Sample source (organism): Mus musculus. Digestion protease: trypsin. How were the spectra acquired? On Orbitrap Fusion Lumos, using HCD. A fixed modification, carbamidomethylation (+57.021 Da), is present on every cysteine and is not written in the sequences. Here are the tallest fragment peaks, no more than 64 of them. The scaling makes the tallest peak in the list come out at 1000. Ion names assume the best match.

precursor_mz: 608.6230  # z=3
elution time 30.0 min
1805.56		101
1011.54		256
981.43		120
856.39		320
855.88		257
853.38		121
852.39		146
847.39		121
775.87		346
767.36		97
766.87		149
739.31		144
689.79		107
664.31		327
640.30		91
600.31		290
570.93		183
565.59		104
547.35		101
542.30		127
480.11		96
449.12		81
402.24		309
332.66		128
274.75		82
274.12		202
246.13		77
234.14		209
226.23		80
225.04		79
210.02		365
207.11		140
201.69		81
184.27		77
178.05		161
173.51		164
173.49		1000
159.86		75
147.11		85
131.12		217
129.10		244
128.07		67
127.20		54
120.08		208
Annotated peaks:
129.10,y1-H2O+
147.11,y1+
234.14,y2+
246.13,a2+
274.12,b2+
449.12,internal CCQ
547.35,y5+
570.93,y14+++
689.79,b11++
766.87,y13-H2O++
767.36,y13-NH3++
775.87,y13++
855.88,y14++
856.39,y14++ 13C
1011.54,y9+
Ranking:
1. LCCQNHPETHTLVSK (0.99)
Mods: only the fixed ones; Elemental formula: C75H122N24O25S2; Calculated monoisotopic mass: 1822.8454 Da; Mass error: +0.9 ppm; Explained intensity: 35%; Backbone bonds with an ion: 7 of 14; Taxon: Mus musculus